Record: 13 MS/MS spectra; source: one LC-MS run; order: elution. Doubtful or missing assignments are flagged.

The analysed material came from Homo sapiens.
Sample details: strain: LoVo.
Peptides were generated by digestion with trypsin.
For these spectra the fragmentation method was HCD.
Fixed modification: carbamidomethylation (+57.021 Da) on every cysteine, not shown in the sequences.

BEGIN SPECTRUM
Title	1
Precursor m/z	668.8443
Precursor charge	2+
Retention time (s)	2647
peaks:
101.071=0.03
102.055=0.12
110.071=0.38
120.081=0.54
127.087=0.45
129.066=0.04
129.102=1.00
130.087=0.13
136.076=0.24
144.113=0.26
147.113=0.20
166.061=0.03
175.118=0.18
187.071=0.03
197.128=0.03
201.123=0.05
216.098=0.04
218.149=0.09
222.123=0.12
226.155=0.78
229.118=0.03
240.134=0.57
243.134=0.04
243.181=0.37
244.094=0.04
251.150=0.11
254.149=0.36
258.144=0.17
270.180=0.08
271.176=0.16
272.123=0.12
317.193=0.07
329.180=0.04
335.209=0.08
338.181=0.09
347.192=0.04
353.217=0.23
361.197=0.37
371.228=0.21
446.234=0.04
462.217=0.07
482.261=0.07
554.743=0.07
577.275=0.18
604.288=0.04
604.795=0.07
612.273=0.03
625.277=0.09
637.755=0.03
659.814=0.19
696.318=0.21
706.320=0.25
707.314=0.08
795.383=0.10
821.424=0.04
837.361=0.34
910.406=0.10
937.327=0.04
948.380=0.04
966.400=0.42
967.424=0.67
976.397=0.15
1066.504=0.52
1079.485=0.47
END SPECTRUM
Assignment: (carb)-KVVGDVAYDEAK [90%] or K(carb)VVGDVAYDEAK [5%]
The doubt is over which residue is modified.
Modifications: carbamylation on the N-terminus
Molecular formula: C58H93N15O21
Cleavages seen: 10 of 11
Protein: C-1-tetrahydrofolate synthase, cytoplasmic (MTHFD1, P11586)
Location: 251-262
Neutral mass: 1335.674 Da
Order taken from the database: K1-V2
Marked peaks for the first candidate:
immonium E: 102.055
y1-18: 129.102
y1-17: 130.087
immonium Y: 136.076
a1: 144.113
y1: 147.113
y2-17: 201.123
y2: 218.149
a2: 243.181
b2-17: 254.149
b2: 271.176
int VGD: 272.123
y3-18: 329.180
y3: 347.192
b3-17: 353.217
y4: 462.217
y5: 625.277
y6: 696.318
y7: 795.383
y8: 910.406
y9: 967.424
y10: 1066.504

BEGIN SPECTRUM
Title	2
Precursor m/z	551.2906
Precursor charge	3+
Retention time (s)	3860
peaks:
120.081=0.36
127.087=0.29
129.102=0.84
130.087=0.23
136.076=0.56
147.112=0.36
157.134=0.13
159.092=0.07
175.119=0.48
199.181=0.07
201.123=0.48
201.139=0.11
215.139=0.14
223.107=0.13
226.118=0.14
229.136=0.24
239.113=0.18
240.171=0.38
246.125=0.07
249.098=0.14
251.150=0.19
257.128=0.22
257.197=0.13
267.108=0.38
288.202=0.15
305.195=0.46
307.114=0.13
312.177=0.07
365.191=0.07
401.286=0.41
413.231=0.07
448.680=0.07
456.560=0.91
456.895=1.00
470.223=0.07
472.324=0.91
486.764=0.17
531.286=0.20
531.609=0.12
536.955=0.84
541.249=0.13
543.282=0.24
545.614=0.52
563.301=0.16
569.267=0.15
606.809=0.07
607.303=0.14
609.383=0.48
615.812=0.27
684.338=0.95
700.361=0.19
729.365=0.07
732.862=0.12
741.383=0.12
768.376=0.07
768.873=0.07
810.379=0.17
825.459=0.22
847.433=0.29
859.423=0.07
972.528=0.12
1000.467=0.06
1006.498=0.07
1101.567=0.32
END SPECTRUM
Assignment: (carb)-KIHEEFSEHALLR [99%]
Modifications: carbamylation on the N-terminus
Molecular formula: C73H114N22O22
Cleavages seen: 10 of 12
Protein: Exosome complex exonuclease RRP44 (DIS3, Q9Y2L1)
Location: 677-689
Neutral mass: 1650.850 Da
Order taken from the database: K1-I2, S7-E8
Marked peaks:
immonium F: 120.081
y1: 175.119
a2: 257.197
y2: 288.202
y5^2: 305.195
y3: 401.286
y7^2: 413.231
y11^3: 456.560
y11^3+i: 456.895
y4: 472.324
y8^2: 486.764
precursor-17^3: 545.614
y10-18^2: 606.809
y5: 609.383
y10^2: 615.812
y11^2: 684.338
b6-17: 810.379
y7: 825.459
y8: 972.528
y9: 1101.567

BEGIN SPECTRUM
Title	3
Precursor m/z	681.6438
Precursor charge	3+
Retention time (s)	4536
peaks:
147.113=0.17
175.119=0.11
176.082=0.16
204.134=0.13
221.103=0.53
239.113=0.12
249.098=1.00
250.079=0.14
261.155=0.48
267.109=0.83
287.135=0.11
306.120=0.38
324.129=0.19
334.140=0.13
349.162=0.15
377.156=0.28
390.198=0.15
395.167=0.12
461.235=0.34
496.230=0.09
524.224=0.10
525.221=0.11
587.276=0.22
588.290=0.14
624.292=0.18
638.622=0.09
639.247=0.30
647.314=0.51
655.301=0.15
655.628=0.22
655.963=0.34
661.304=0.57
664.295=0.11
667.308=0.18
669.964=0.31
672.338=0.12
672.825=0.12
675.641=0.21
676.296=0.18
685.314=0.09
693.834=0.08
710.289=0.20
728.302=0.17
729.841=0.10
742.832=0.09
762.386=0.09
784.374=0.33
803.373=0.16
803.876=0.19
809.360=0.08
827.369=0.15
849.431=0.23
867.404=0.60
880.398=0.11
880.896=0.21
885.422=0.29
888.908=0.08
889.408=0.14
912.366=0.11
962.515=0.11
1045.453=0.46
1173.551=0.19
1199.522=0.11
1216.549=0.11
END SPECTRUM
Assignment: EHGAFDAVK(carb)CTHWAEGGK [99%]
Modifications: carbamylation on K9
Molecular formula: C88H127N27O28S
Cleavages seen: 15 of 17
Protein: C-1-tetrahydrofolate synthase, cytoplasmic (MTHFD1, P11586)
Location: 776-793
Neutral mass: 2041.910 Da
Order taken from the database: E1-H2, F5-D6
Marked peaks:
y1: 147.113
y2: 204.134
a2: 239.113
b2-18: 249.098
y3: 261.155
b2: 267.109
b3-18: 306.120
b3: 324.129
int AFD: 334.140
b4-18: 377.156
y4: 390.198
b4: 395.167
y5: 461.235
int THWA: 496.230
b5-18: 524.224
b6-18: 639.247
y6: 647.314
precursor-18^3: 675.641
y12-17^2: 685.314
y12^2: 693.834
b7-18: 710.289
b7: 728.302
y13-17^2: 742.832
y7: 784.374
b8-18: 809.360
b8: 827.369
y8-18: 867.404
y16-17^2: 880.398
y16-17^2+i: 880.896
y8: 885.422
y16^2: 888.908
y16^2+i: 889.408
y9: 1045.453
y10-17: 1199.522
y10: 1216.549

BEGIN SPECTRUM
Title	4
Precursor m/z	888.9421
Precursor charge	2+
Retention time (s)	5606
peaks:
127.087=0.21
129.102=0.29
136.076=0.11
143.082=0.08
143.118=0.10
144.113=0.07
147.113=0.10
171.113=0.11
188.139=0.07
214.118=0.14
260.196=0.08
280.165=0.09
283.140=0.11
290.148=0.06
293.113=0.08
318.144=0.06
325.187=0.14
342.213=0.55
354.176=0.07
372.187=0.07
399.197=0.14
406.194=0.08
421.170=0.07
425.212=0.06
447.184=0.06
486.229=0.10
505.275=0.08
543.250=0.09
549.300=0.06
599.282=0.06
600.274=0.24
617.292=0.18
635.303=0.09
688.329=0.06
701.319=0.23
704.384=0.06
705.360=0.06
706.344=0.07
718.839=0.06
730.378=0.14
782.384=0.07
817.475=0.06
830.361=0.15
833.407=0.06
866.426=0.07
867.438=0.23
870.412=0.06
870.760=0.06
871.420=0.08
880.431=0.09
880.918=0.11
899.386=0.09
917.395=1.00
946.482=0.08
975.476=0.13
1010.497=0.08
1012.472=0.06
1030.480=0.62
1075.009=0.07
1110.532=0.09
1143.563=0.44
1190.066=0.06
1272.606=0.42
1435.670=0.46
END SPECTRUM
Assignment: (carb)-GLKYELISETGGSHDK [99%]
Modifications: carbamylation on the N-terminus
Molecular formula: C76H121N21O28
Cleavages seen: 13 of 15
Neutral mass: 1775.870 Da
Order taken from the database: G1-L2, H14-D15
Marked peaks:
y1-18: 129.102
immonium Y: 136.076
y1: 147.113
b2: 214.118
int YE: 293.113
b3-17: 325.187
b3: 342.213
y3: 399.197
int YEL: 406.194
y4: 486.229
b4: 505.275
y5: 543.250
y6: 600.274
b5-17: 617.292
y7: 701.319
b6-17: 730.378
y14^2: 782.384
y8: 830.361
precursor-17^2: 880.431
y9-18: 899.386
y9: 917.395
y10-18: 1012.472
y10: 1030.480
y11: 1143.563
y12: 1272.606
y13: 1435.670

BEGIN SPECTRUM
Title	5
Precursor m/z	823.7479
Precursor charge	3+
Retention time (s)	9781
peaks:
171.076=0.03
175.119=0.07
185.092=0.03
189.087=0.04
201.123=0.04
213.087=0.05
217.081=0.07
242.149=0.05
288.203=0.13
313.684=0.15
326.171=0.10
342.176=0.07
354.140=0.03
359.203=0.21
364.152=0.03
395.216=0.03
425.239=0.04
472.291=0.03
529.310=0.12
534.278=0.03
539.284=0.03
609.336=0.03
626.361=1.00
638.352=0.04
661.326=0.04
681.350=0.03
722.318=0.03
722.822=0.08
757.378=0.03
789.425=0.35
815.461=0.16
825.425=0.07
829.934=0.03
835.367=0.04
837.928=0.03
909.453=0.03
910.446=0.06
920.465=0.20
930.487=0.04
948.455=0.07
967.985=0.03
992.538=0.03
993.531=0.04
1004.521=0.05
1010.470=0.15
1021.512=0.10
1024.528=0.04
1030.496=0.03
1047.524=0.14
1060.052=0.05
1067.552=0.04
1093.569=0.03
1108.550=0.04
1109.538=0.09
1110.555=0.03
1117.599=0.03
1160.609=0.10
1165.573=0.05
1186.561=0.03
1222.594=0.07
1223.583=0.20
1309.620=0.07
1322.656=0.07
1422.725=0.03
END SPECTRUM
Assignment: (carb)-SEFYKHIVLSGGSTMYPGLPSR [85%] or SEFYK(carb)HIVLSGGSTMYPGLPSR [15%]
The doubt is over which residue is modified.
Modifications: carbamylation on the N-terminus
Molecular formula: C111H169N29O33S
Cleavages seen: 15 of 21
Protein: Actin-related protein 2 (ACTR2, P61160)
Location: 295-316
Neutral mass: 2468.222 Da
Order taken from the database: S1-H6, P20-S21
Marked peaks for the first candidate:
int ST-18: 171.076
y1: 175.119
int PS: 185.092
int ST: 189.087
int LS: 201.123
y6^2: 313.684
y3-17: 342.176
y3: 359.203
y7^2: 395.216
y4: 472.291
y5: 529.310
y6-17: 609.336
y6: 626.361
b12^2: 681.350
y7: 789.425
b6: 835.367
y8: 920.465
b7: 948.455
y9: 1021.512
b8-17: 1030.496
b8: 1047.524
y10: 1108.550
b9: 1160.609
y11: 1165.573
y12: 1222.594
y13: 1309.620

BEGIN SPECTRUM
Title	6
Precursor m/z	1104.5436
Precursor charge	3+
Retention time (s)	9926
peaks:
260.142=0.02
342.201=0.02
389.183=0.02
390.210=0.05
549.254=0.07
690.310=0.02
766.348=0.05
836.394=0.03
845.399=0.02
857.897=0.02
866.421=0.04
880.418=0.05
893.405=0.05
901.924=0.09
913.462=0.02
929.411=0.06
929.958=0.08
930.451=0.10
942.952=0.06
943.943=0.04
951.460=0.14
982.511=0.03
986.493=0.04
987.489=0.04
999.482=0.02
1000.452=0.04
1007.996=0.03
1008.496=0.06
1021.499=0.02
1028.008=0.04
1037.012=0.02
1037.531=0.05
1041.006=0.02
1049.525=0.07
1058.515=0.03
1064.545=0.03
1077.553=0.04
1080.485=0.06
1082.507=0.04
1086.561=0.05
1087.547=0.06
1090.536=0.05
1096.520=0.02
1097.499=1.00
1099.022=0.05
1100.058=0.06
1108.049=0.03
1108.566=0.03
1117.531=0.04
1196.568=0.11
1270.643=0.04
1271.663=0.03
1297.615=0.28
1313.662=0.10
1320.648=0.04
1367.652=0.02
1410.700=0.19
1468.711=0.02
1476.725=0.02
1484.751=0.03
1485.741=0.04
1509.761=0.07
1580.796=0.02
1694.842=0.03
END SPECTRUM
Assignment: (carb)-MKETAENYLGHTAKNAVITVPAYFNDSQR [80%] or MKETAENYLGHTAK(carb)NAVITVPAYFNDSQR [10%]
The doubt is over which residue is modified.
Protein: Stress-70 protein, mitochondrial (HSPA9, P38646)
Location: 174-202
Neutral mass: 3310.609 Da
Marked peaks for the first candidate:
y3: 390.210
y9^2: 549.254
y6: 766.348
b15-17^2: 857.897
b15^2: 866.421
b16-17^2: 893.405
b16^2: 901.924
y7: 929.411
b17-17^2: 942.952
b17^2: 951.460
b18-17^2: 999.482
y8: 1000.452
b18^2: 1007.996
b18^2+i: 1008.496
b19-18^2: 1049.525
b19^2: 1058.515
y9-17: 1080.485
y20-17^2: 1086.561
y9: 1097.499
b20^2: 1108.049
y10: 1196.568
y11: 1297.615
y12: 1410.700
y13: 1509.761
y14: 1580.796
y15: 1694.842

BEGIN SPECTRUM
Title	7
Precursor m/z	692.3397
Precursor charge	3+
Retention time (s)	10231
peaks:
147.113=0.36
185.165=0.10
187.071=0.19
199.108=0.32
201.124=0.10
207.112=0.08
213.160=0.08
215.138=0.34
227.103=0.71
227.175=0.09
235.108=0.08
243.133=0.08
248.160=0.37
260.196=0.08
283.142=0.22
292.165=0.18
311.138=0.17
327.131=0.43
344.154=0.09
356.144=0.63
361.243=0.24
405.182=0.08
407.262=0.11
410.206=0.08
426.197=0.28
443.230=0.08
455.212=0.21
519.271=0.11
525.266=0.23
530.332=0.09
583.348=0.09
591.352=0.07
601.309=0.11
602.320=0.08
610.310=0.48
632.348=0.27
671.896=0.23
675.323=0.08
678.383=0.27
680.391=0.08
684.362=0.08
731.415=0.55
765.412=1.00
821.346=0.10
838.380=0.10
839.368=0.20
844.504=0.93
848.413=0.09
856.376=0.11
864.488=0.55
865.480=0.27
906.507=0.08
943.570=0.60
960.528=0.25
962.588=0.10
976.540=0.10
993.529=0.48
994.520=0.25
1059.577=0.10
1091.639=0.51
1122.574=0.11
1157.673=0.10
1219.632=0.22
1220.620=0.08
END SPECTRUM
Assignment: (carb)-GETKSFYPEEVSSMVLTK [95%]
Modifications: carbamylation on the N-terminus
Molecular formula: C91H143N21O32S
Cleavages seen: 10 of 17
Protein: Heat shock cognate 71 kDa protein (HSPA8, P11142)
Location: 109-126
Neutral mass: 2073.997 Da
Order taken from the database: G1-Y7, M14-V15
Marked peaks:
y1: 147.113
y2: 248.160
int PEE: 356.144
y3: 361.243
int VSSM: 405.182
int PEEV: 455.212
y5: 591.352
y11-18^2: 601.309
y11^2: 610.310
y6: 678.383
y7: 765.412
b7-18: 838.380
b7-17: 839.368
b7: 856.376
y8: 864.488
y9: 993.529
y10: 1122.574
y11: 1219.632
Probable second peptide in the scan: YKETDLLILFK (2+), giving b2 292.165, y3 407.262, y8 962.588, b8 976.540, y9 1091.639

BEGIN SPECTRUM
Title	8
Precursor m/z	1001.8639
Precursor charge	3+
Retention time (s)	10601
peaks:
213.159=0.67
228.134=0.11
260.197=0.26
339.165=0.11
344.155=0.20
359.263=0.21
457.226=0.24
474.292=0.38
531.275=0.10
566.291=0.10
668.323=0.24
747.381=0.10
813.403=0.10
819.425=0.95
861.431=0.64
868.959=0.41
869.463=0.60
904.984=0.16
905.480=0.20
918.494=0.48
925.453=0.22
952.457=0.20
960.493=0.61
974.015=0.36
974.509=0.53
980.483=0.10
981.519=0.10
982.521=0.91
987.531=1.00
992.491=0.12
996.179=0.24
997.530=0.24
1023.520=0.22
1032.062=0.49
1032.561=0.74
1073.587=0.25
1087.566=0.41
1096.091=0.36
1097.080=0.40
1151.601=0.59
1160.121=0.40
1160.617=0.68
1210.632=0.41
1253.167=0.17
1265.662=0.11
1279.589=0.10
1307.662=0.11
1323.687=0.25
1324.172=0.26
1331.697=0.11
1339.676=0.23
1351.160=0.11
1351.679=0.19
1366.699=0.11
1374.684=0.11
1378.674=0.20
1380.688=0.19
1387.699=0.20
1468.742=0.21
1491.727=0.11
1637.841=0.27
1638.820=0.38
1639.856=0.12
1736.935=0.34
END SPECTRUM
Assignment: VLEDGK(carb)QQVQVVGLQEHLVNSADDVIK [98%]
Modifications: carbamylation on K6
Molecular formula: C129H215N37O45
Cleavages seen: 19 of 26
Protein: Kinesin-like protein KIF2C (KIF2C, Q99661)
Location: 421-447
Neutral mass: 3002.570 Da
Order taken from the database: V1-L2, G5-K6, G13-Q15, S21-D23, I26-K27
Marked peaks:
b2: 213.159
int QV: 228.134
y2: 260.197
int DGK(carb): 344.155
y3: 359.263
b4: 457.226
y4: 474.292
b6-17: 668.323
y7: 747.381
b7: 813.403
y15^2: 819.425
y8: 861.431
y16^2: 868.959
y16^2+i: 869.463
y17^2: 918.494
y9: 960.493
y18-17^2: 974.015
y18-17^2+i: 974.509
y18^2: 982.521
precursor-17^3: 996.179
b9-17: 1023.520
y19^2: 1032.062
y19^2+i: 1032.561
y10: 1073.587
y20-17^2: 1087.566
y20^2: 1096.091
y21-17^2: 1151.601
y21^2: 1160.121
y21^2+i: 1160.617
y11: 1210.632
b23^2: 1265.662
y24^2: 1331.697
y12: 1339.676
y25-17^2: 1387.699
y15: 1637.841
y16: 1736.935

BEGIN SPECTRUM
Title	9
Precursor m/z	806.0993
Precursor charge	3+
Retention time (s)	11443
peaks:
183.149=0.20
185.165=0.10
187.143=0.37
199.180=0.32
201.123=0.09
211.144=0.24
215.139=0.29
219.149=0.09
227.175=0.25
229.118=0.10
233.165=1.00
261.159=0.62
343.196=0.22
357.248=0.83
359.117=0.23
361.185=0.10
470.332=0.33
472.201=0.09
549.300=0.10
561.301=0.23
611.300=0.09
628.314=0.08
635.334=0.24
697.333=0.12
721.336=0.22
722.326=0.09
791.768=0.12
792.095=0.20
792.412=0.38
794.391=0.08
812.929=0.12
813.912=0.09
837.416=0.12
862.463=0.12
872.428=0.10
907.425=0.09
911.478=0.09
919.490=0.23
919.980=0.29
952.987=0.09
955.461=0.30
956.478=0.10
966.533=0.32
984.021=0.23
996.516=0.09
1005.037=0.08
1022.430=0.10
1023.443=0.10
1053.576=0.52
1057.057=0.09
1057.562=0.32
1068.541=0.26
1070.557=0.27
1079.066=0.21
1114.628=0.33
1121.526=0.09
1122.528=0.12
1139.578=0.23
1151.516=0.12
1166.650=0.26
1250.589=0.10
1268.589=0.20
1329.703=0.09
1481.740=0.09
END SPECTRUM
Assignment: (carb)-LFFKNVTGHYISPFHDIPLK [75%] or LFFK(carb)NVTGHYISPFHDIPLK [25%]
The doubt is over which residue is modified.
Protein: Inorganic pyrophosphatase 2, mitochondrial (PPA2, Q9H2U2)
Location: 50-69
Neutral mass: 2415.276 Da
Marked peaks for the first candidate:
y3: 357.248
y4: 470.332
y14^2: 812.929
y15^2: 862.463
y16^2: 919.490
y8: 966.533
y9: 1053.576
y18^2: 1057.057
b9-17: 1070.557
b18^2: 1079.066
y10: 1166.650
y11: 1329.703

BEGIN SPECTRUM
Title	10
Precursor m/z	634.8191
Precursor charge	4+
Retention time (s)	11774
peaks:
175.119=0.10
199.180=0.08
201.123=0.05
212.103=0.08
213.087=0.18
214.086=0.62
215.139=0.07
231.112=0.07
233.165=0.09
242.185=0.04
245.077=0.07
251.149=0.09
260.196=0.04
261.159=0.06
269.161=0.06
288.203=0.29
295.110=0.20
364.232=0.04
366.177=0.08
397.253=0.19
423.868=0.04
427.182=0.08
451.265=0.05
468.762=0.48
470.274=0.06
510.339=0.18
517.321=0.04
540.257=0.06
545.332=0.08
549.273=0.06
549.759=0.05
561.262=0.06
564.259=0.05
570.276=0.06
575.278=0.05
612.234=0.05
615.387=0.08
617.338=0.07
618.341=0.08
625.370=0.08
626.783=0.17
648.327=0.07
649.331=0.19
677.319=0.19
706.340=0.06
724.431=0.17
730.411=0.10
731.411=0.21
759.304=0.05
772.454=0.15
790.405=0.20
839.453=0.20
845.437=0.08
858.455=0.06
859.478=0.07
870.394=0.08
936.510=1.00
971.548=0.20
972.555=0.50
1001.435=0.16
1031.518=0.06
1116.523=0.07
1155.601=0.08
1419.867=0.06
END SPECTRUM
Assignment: (ac)-MPEMHFKTPKISMPDVDLHLK [90%]
Modifications: acetylation on the N-terminus
Molecular formula: C114H182N28O31S3
Cleavages seen: 8 of 20
Protein: Neuroblast differentiation-associated protein AHNAK (AHNAK, Q09666)
Neutral mass: 2535.247 Da
Order taken from the database: M1-K10, I11-M13, L20-K21
Marked peaks:
y2-18: 242.185
y2: 260.196
int LHL: 364.232
int DLH: 366.177
y3: 397.253
b10^3: 423.868
int PDVD: 427.182
y8^2: 468.762
y4: 510.339
y5: 625.370
b10-17^2: 626.783
int PDVDLH: 677.319
y6: 724.431
y7: 839.453
y8: 936.510

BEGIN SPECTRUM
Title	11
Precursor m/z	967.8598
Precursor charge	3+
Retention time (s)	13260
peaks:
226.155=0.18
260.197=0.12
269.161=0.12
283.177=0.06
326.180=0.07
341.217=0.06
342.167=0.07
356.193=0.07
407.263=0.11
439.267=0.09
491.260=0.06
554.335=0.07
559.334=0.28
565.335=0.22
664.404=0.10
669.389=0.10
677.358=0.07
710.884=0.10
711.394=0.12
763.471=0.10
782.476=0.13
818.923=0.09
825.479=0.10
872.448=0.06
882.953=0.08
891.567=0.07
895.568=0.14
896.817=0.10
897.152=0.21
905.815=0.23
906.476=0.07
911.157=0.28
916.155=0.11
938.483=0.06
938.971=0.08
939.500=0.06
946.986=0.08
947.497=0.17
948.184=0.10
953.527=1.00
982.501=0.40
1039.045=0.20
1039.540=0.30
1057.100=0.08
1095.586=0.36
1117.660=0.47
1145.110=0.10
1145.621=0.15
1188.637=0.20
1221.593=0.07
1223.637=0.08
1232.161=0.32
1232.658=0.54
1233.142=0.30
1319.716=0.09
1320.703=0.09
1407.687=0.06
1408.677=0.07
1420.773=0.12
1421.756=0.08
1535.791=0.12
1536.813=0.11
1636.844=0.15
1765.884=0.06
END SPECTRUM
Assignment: (carb)-LGPKSSVLIAQQTDTSDPEKVVSAFLK [95%]
Modifications: carbamylation on the N-terminus
Molecular formula: C128H213N33O43
Cleavages seen: 20 of 26
Protein: Ran GTPase-activating protein 1 (RANGAP1, P46060)
Location: 449-475
Neutral mass: 2900.558 Da
Order taken from the database: L1-G2, P3-K4, S16-D17, P18-E19, S23-A24, L26-K27
Marked peaks:
int PK: 226.155
y2: 260.197
int GPK: 283.177
y3: 407.263
b4: 439.267
y10^2: 559.334
y5: 565.335
y6: 664.404
y13^2: 710.884
y7: 763.471
y15^2: 818.923
b8: 825.479
y16^2: 882.953
y8: 891.567
y25^3: 896.817
y25^3+i: 897.152
y17^2: 946.986
y18^2: 982.501
y19^2: 1039.045
y19^2+i: 1039.540
y20^2: 1095.586
y10: 1117.660
y21^2: 1145.110
y21^2+i: 1145.621
y22^2: 1188.637
y23-17^2: 1223.637
y23^2: 1232.161
y23^2+i: 1232.658
y12: 1319.716
y13: 1420.773
y14: 1535.791
y15: 1636.844

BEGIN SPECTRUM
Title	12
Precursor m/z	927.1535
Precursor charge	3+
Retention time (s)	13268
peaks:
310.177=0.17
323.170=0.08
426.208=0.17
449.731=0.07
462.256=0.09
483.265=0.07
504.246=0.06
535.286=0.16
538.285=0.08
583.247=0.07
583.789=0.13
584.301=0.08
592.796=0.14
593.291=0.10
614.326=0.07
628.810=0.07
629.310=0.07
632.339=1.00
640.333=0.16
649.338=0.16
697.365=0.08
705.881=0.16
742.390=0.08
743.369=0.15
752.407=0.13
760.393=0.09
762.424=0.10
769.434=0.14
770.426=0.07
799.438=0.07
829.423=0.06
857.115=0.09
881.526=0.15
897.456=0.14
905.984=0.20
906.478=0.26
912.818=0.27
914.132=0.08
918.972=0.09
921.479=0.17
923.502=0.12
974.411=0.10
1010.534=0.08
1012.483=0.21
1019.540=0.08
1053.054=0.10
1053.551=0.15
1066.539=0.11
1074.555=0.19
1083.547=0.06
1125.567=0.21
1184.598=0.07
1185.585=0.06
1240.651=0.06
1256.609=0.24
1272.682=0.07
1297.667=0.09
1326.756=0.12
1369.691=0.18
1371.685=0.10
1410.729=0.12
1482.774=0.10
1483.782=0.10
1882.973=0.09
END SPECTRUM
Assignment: (carb)-RPGDLNVKCTLLLMLDHQPPQYK [90%] or RPGDLNVK(carb)CTLLLMLDHQPPQYK [5%]
The doubt is over which residue is modified.
Modifications: carbamylation on the N-terminus
Molecular formula: C122H199N35O35S2
Cleavages seen: 13 of 22
Protein: SWI/SNF-related matrix-associated actin-dependent regulator of chromatin subfamily D member 2 (SMARCD2, Q92925)
Location: 290-312
Neutral mass: 2778.439 Da
Order taken from the database: R1-K8, P20-Q21, Y22-K23
Marked peaks for the first candidate:
y2: 310.177
int QPP: 323.170
b8^2: 462.256
y4: 535.286
b10-18^2: 583.789
b10^2: 592.796
y10^2: 628.810
y10^2+i: 629.310
y5: 632.339
b11-18^2: 640.333
b11^2: 649.338
b12-17^2: 697.365
b12^2: 705.881
y6-17: 743.369
y6: 760.393
b13^2: 762.424
y7: 897.456
b8-17: 906.478
precursor-17^3: 921.479
b8: 923.502
b17^2: 1010.534
y8: 1012.483
b18^2: 1074.555
b9: 1083.547
y9: 1125.567
y10: 1256.609
b11: 1297.667
y11: 1369.691
y12: 1482.774
y12+i: 1483.782
b16: 1882.973

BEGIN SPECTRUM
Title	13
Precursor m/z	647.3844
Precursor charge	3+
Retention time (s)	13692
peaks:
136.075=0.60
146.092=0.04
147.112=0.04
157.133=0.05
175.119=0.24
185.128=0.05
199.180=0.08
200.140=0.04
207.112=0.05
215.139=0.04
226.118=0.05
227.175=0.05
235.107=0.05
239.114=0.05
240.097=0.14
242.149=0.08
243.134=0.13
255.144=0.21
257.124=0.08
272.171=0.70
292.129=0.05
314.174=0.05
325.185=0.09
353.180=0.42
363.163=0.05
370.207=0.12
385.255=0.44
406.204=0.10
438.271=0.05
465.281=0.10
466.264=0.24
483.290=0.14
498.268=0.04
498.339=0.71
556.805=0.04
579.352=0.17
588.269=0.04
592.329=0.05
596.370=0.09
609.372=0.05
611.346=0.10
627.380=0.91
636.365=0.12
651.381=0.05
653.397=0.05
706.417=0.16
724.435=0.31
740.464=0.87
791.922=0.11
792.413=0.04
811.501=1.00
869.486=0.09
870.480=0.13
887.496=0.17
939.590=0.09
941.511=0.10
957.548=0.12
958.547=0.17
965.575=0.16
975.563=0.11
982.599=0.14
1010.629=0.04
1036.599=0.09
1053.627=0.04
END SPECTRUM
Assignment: QQLLIGAYAK(carb)ALEIIPR [99%]
Modifications: carbamylation on K10
Molecular formula: C89H150N24O24
Cleavages seen: 15 of 16
Protein: T-complex protein 1 subunit eta (CCT7, Q99832)
Location: 431-447
Neutral mass: 1939.131 Da
Order taken from the database: none
Marked peaks:
immonium Y: 136.075
int AL-28: 157.133
y1: 175.119
int AL: 185.128
int LL-28: 199.180
int AY-28: 207.112
int LE-28: 215.139
int LL: 227.175
int AY: 235.107
b2-18: 239.114
b2-17: 240.097
int QL: 242.149
int LE: 243.134
y2-17: 255.144
b2: 257.124
y2: 272.171
int GAY: 292.129
b3-17: 353.180
int GAYA: 363.163
b3: 370.207
y3: 385.255
int YAK(carb): 406.204
b4-18: 465.281
b4-17: 466.264
b4: 483.290
y4: 498.339
b10-17^2: 556.805
b5-17: 579.352
b11-17^2: 592.329
b5: 596.370
y5-18: 609.372
y5: 627.380
b6-17: 636.365
b6: 653.397
b7-18: 706.417
b7: 724.435
y6: 740.464
y7: 811.501
b8-18: 869.486
b8: 887.496
b9-17: 941.511
y8-17: 965.575
y8: 982.599